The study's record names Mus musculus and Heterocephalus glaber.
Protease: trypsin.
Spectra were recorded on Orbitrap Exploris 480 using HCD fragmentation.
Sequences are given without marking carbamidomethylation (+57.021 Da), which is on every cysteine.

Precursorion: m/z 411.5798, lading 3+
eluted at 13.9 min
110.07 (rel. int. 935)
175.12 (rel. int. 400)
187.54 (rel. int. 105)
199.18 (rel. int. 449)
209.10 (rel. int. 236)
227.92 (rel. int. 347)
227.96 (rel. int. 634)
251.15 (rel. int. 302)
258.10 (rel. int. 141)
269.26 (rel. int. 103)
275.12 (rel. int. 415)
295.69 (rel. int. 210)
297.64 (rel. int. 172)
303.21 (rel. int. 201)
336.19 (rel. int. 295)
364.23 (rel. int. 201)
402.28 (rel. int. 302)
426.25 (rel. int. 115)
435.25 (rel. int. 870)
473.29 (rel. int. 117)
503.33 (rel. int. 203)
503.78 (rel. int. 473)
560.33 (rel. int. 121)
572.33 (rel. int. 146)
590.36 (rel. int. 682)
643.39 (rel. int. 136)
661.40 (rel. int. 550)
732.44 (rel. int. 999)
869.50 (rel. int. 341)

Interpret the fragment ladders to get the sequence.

The neutral mass of the precursor (m/z 411.5798, 3+) is 1231.718 Da.

Beginning at water plus a proton (19.018), read the y ions from the C-terminus:
y1 175.12: +156.10 = R
y2 303.21: +128.09 = K
y3 402.28: +99.07 = V
y4 503.33: +101.05 = T
y5 590.36: +87.03 = S
y6 661.40: +71.04 = A
y7 732.44: +71.04 = A
y8 869.50: +137.06 = H
Between the last y ion and the whole peptide (MH+): 363.22 = an unassigned stretch

Beginning at a proton (1.007), read the b ions from the N-terminus:
b 364.23: +363.22 = an unassigned stretch
b 572.33: +208.10 = a gap consistent with A + H

From these steps alone: {363.22}HAASTVKR.

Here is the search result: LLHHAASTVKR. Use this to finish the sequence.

Gap 363.22 -> LLH (363.227)
Whole peptide: calculated 1231.715 Da, measured 1231.718.

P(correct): 99%
Labelled peaks: 175.12 -> y1, 303.21 -> y2, 402.28 -> y3, 503.33 -> y4, 590.36 -> y5, 295.69 -> y5++, 661.40 -> y6, 732.44 -> y7, 869.50 -> y8, 435.25 -> y8++, 503.78 -> y9++, 336.19 -> y9+++, 560.33 -> y10++, 364.23 -> b3, 251.15 -> b4++, 572.33 -> b5, 643.39 -> y6-H2O, 426.25 -> y8-H2O++, 199.18 -> a2, 209.10 -> HA internal, 275.12 -> HH internal, 110.07 -> immonium H